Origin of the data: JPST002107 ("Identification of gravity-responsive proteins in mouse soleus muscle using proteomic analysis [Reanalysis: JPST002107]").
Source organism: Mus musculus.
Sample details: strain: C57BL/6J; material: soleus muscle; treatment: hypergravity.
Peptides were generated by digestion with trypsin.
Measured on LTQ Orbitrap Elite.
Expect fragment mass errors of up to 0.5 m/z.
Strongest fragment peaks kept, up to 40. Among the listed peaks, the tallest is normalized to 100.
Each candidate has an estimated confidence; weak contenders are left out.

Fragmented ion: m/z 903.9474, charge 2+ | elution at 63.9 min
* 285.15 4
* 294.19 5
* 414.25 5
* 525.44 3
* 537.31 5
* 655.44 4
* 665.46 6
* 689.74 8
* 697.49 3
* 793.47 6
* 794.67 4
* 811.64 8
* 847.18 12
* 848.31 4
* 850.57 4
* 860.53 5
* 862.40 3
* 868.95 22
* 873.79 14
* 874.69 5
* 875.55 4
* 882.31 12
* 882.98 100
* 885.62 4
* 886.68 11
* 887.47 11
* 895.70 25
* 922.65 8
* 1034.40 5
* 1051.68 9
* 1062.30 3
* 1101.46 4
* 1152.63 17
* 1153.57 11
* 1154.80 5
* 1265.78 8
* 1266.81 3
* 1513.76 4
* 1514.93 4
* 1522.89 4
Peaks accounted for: 294.19 is y2+ | 537.31 is y4+ | 665.46 is y5+ | 793.47 is y6+ | 922.65 is y7+ | 1051.68 is y8+ | 1152.63 is y9+ | 1265.78 is y10+ | 697.49 is y11++ | 1522.89 is y12+ | 811.64 is y13++ | 847.18 is y14++ | 285.15 is b3+ | 414.25 is b4+ | 655.44 is b6+ | 885.62 is b8+ | 1513.76 is b13+ | 525.44 is b5-NH3+ | 794.67 is y6+ iso1 | 1153.57 is y9+ iso1 | 1266.81 is y10+ iso1 | 1514.93 is b13+ iso1
Peptide call: (carb)-AAVEQLTEEQKNEFK
Confidence in the match: 85%
Mods: carbamylation on the N-terminus; Chemical formula: C77H123N21O29; Monoisotopic mass: 1805.8796 Da; Error: +0.4 ppm; Matched intensity: 36%; Bond coverage: 12 of 14; From protein: Troponin C, slow skeletal and cardiac muscles (Tnnc1, P19123); Species: Mus musculus; Measured neutral mass: 1805.880 Da; Residues whose order the peaks leave open: N12-E13, F14-K15